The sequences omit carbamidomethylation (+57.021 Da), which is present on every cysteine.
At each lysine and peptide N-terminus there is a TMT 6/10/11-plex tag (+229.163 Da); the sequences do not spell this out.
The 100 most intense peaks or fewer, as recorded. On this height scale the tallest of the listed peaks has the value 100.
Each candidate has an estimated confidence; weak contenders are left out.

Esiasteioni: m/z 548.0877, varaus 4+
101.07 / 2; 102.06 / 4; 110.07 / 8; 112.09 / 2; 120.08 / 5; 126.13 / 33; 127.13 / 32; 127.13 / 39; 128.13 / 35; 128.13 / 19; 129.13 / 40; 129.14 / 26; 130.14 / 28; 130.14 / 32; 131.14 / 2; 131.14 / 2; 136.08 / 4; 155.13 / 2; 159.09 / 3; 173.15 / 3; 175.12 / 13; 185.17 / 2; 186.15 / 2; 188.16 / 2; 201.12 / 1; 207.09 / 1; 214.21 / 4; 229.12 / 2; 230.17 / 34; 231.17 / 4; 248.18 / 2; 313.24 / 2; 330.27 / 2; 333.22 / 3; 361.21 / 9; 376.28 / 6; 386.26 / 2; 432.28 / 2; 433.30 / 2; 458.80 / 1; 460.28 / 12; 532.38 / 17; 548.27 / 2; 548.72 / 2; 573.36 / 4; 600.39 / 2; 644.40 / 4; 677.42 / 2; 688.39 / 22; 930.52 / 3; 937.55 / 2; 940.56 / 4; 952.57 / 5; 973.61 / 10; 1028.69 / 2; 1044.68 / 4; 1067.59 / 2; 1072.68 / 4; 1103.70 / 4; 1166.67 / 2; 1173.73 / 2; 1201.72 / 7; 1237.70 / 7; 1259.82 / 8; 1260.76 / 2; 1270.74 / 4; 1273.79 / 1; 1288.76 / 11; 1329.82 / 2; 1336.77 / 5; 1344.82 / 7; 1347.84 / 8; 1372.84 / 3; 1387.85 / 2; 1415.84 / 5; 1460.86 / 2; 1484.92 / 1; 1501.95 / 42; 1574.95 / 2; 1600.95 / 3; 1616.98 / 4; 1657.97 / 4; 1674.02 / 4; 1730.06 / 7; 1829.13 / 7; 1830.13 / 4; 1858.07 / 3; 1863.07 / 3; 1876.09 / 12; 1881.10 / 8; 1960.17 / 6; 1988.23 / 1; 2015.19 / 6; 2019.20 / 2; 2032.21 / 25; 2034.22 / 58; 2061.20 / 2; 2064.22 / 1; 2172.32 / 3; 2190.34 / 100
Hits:
- MVIDLEKQIEKR: 99%
Modifications: only the fixed ones
Formula: C89[13C]12H176N21[15N]3O26S
Calculated monoisotopic mass: 2188.3222 Da
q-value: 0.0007
Protein's organism: Homo sapiens
Observed mass: 2188.322 Da
Order not fixed by the main ion series: L5-E6, I9-E10
Matched peaks:
101.07: Q immonium
102.06: E immonium
112.09: R-NH3 immonium
126.13: reporter
127.13: reporter
127.13: reporter
128.13: reporter
128.13: reporter
129.13: reporter
129.14: reporter
130.14: reporter
130.14: reporter
131.14: reporter
131.14: reporter
175.12: y(1)
230.17: cleaved tag
231.17: cleaved tag isotope
333.22: a(1)
361.21: b(1)
432.28: a(2)
460.28: b(2)
532.38: y(2)
573.36: b(3)
600.39: internal LEK
644.40: b(7)(2+)
688.39: b(4)
930.52: b(6)
1259.82: y(6)
1270.74: b(7)-NH3
1387.85: a(8)
1415.84: b(8)
1484.92: y(8)-NH3
1501.95: y(8)
1616.98: y(9)
1657.97: b(10)
1730.06: y(10)
1829.13: y(11)
1830.13: y(11) isotope

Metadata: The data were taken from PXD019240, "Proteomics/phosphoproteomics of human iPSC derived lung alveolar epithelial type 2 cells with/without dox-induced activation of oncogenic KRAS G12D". Species: Homo sapiens. Sample conditions: strain: iPSC line with NKX2-1 GFP and SFTPC tdTomato reporters; material: iPSC-derived alveolar epithelial type 2 cells; genotype: doxycycline-inducible KRAS G12D in AAVS1; extract: whole proteome; tmt mix: doxycycline vs vehicle. The enzyme used for digestion was trypsin. Instrument | Q Exactive HF-X. Peaks come from MaxQuant's processed lists, in which most multiply charged fragments are given as 1+.